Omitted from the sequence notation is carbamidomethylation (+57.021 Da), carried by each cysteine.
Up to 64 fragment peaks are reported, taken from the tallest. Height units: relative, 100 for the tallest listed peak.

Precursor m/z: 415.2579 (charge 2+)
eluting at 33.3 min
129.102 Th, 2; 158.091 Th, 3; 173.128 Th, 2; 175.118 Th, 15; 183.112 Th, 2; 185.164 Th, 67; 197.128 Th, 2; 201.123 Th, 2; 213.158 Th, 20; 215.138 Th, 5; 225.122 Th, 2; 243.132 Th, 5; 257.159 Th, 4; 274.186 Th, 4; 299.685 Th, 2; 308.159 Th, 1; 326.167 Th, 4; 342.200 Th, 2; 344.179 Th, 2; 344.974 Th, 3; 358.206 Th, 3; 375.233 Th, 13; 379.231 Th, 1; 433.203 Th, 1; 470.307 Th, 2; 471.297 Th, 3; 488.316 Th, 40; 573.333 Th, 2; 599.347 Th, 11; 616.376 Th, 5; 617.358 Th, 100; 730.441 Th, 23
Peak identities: y1-NH3 = 158.091, int(TV-CO) = 173.128, y1 = 175.118, int(TV-H2O) = 183.112, a2 = 185.164, int(LT-H2O) = 197.128, int(TV) = 201.123, b2 = 213.158, int(LT) = 215.138, int(LQ(deam)) = 243.132, y2-NH3 = 257.159, y2 = 274.186, int(Q(deam)LT-H2O) = 326.167, b3 = 342.200, int(Q(deam)LT) = 344.179, y3-NH3 = 358.206, y3 = 375.233, y4-H2O = 470.307, y4 = 488.316, y5-H2O = 599.347, y5 = 617.358, y6 = 730.441
Peptide call: VLQ(deam)LTVR
Match confidence: confident
PTMs: deamidation on Q3
Monoisotopic mass: 828.5069 Da
Backbone bonds with an ion: 6 of 6
Protein: Coiled-coil domain-containing protein 89 (CCDC89, Q8N998)
Location: 176-182
Species: Homo sapiens
Neutral mass: 828.501 Da

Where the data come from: Material from Homo sapiens was analysed. Protease used: trypsin. How were the ions fragmented? By HCD.